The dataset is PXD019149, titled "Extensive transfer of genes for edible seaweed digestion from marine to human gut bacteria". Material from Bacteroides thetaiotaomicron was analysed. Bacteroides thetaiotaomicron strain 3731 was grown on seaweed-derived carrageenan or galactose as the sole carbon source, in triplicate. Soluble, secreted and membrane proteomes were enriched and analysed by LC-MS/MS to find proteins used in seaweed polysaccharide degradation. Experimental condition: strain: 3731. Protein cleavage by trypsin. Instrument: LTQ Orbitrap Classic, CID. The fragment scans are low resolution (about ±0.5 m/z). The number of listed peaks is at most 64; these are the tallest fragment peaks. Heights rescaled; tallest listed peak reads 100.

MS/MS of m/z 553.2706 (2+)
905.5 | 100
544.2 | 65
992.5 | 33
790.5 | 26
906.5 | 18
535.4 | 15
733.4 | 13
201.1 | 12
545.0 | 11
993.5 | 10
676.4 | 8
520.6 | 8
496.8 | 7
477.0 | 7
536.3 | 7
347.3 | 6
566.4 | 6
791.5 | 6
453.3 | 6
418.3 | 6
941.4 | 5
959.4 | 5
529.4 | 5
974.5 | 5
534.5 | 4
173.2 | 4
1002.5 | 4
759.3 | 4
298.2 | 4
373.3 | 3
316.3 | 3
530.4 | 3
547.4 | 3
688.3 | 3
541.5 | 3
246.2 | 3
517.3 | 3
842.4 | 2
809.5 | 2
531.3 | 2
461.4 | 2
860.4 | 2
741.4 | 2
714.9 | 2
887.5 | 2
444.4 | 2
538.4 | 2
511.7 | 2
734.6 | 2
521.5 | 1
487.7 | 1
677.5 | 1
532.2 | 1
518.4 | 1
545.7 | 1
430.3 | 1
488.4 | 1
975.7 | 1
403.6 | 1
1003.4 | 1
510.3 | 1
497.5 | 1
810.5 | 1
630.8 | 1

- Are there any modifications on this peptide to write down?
  No modifications to list.

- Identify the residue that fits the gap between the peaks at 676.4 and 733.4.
  That is a gap of 57.0, so it matches glycine (G) (residue mass 57.0).

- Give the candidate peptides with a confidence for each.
  ISDGGEEATVK
Chance of being right: 99%

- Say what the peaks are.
  a2+ (173.2), b2+ (201.1), y2+ (246.2), b3-H2O+ (298.2), b3+ (316.3), y3+ (347.3), b4+ (373.3), y4+ (418.3), b5+ (430.3), y9++ (453.3), y10++ (496.8), y5-H2O+ (529.4), prec-H2O++ (544.2), y5+ (547.4), y6+ (676.4), y6+ 13C (677.5), b7+ (688.3), y7+ (733.4), y7+ 13C (734.6), b8+ (759.3), y8+ (790.5), y8+ 13C (791.5), b9-H2O+ (842.4), b9+ (860.4), y9+ (905.5), y9+ 13C (906.5), b10+ (959.4), y10-H2O+ (974.5), y10+ (992.5), y10+ 13C (993.5)

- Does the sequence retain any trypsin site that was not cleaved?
  None.

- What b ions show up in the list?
  b2, b3, b4, b5, b7, b8, b9 and b10.

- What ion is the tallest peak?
  m/z 905.5 represents y9+, namely the last 9 residues (DGGEEATVK), charge 1+.

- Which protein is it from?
  Membrane protein (BatF92_40000, A0A679HTW0), residues 84 to 94 (other genes whose proteins hold it: 2).